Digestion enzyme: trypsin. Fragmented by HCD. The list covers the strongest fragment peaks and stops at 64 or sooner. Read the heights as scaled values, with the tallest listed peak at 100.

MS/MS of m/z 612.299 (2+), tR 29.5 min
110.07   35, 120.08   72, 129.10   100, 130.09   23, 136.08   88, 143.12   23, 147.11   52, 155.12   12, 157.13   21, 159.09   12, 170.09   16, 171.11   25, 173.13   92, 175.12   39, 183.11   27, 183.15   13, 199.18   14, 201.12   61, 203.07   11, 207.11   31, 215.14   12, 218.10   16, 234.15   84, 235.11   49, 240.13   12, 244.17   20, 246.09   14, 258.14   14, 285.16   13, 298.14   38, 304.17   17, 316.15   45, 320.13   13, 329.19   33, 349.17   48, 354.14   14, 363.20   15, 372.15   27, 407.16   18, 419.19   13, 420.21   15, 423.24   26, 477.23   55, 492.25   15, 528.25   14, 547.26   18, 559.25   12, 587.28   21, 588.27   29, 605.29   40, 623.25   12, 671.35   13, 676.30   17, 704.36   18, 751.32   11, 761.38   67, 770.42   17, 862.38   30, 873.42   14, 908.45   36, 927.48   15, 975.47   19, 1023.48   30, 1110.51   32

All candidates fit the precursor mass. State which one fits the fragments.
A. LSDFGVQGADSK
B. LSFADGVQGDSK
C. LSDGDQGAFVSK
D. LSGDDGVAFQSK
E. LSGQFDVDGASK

Answer: A
How many b and y ions does each candidate match? 13 for A, 6 for B, 7 for C, 7 for D and 8 for E.

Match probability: 0.99
Ion assignments:
imm. F: 120.08
y1-H2O+: 129.10
y1-NH3+: 130.09
y1+: 147.11
a2+: 173.13
b2-H2O+: 183.11
b2+: 201.12
internal SD: 203.07
y2+: 234.15
internal GVQ: 285.16
b3-H2O+: 298.14
internal FGV: 304.17
b3+: 316.15
internal DFG: 320.13
y3+: 349.17
internal QGAD: 372.15
internal SDFG: 407.16
internal DFGV: 419.19
y4+: 420.21
y5+: 477.23
y6-H2O+: 587.28
y6-NH3+: 588.27
y6+: 605.29
y7+: 704.36
y8+: 761.38
y9+: 908.45
y10+: 1023.48
y11+: 1110.51